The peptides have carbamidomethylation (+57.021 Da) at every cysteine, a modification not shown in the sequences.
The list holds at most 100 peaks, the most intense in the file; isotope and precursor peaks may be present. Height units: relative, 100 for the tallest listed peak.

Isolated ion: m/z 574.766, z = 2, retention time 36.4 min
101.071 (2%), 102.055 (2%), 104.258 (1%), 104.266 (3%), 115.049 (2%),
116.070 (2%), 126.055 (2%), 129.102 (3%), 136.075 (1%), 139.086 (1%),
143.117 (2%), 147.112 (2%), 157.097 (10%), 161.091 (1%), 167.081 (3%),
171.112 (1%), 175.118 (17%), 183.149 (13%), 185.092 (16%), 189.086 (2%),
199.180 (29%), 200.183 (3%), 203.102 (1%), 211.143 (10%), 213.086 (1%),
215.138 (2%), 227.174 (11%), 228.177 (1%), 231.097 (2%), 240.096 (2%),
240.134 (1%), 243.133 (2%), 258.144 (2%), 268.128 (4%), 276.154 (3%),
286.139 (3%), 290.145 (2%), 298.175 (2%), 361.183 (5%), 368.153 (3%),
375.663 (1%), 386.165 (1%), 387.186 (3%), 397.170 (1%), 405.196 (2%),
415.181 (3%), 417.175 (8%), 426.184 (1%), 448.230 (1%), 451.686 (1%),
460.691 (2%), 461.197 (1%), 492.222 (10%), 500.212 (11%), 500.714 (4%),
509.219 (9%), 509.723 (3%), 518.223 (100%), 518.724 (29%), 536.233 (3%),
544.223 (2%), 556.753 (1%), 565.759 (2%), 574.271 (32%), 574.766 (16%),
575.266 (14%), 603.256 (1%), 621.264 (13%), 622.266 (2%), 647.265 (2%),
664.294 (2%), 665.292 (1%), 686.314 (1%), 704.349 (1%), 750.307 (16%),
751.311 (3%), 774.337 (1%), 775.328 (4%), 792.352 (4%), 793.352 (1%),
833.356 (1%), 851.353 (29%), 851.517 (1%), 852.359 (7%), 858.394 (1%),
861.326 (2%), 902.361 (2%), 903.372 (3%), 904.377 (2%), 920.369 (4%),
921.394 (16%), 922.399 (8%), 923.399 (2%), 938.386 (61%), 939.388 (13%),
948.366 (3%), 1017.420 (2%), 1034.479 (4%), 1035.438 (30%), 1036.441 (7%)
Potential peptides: {"IPSTEEMADR": 0.99}
Molecular formula: C46H77N13O19S; Explained intensity: 69%; Bonds covered: 9 of 9; Observed mass: 1147.517 Da; Order not fixed by the main ion series: none
Peak labels:
ion	m/z
imm(E)	102.055
int PS-CO	157.097
int ST-CO	161.091
int PS-H2O	167.081
y1	175.118
a2	183.149
int PS	185.092
int ST	189.086
int TE-CO	203.102
b2	211.143
int TE-H2O	213.086
int TE	231.097
int PST-H2O	268.128
int PST	286.139
y2	290.145
b3	298.175
y3	361.183
int PSTE	415.181
y7-H2O^2	417.175
y7^2	426.184
y8-H2O^2	460.691
y4	492.222
y9-H2O^2	509.219
y9-H2O^2 iso1	509.723
y9^2	518.223
y9^2 iso1	518.724
int PSTEE	544.223
prec-H2O^2	565.759
prec^2	574.766
prec^2 iso1	575.266
y5-H2O	603.256
y5	621.264
y5 iso1	622.266
y6	750.307
y6 iso1	751.311
y7	851.353
y7 iso1	852.359
y8-H2O	920.369
y8	938.386
y8 iso1	939.388
y9-H2O	1017.420
y9	1035.438
y9 iso1	1036.441

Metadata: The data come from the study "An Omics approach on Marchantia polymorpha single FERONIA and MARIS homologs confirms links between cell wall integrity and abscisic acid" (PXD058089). Taxon: Marchantia polymorpha. Sample conditions: run type: fraction series; material: thallus with rhizoids; pooled conditions: Tak-1, Tak-2, Mpfer-1, Mpmri-1; extract: strong cation exchange fractionation; fraction: SCX fraction 5. Digestion protease: trypsin. Instrument and fragmentation method: Q Exactive Plus, HCD.